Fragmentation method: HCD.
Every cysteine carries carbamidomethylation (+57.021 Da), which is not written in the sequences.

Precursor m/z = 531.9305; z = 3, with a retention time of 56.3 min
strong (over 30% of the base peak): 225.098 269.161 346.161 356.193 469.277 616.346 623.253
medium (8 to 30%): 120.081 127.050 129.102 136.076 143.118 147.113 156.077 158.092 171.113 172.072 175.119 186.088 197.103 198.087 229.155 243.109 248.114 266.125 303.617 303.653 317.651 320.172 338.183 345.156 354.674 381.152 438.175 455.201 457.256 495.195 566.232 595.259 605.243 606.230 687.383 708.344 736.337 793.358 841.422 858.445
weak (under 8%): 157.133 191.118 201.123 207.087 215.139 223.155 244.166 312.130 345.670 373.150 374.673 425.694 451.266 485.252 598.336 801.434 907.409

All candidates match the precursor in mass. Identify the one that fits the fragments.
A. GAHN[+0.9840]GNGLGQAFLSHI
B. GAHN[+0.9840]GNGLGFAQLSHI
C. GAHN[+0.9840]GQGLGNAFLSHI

C

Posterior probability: 99%
Assigned peaks:
- 120.081: Imm-F
- 143.118: int GL-CO
- 158.092: int GQ-CO
- 171.113: int GL
- 172.072: int GN
- 186.088: int GQ
- 197.103: int SH-CO
- 201.123: int LS
- 207.087: int SH-H2O
- 225.098: int SH
- 243.109: int GQG
- 248.114: b3-H2O
- 266.125: b3
- 269.161: y2
- 303.617: b7-NH3++
- 312.130: b7++
- 338.183: y3-H2O
- 356.193: y3
- 381.152: b4
- 438.175: b5
- 451.266: y4-H2O
- 469.277: y4
- 485.252: int FLSH
- 566.232: b6
- 595.259: a7
- 598.336: y5-H2O
- 605.243: b7-H2O
- 606.230: b7-NH3
- 616.346: y5
- 623.253: b7
- 687.383: y6
- 708.344: a8
- 736.337: b8
- 793.358: b9
- 841.422: y8-NH3
- 858.445: y8
- 907.409: b10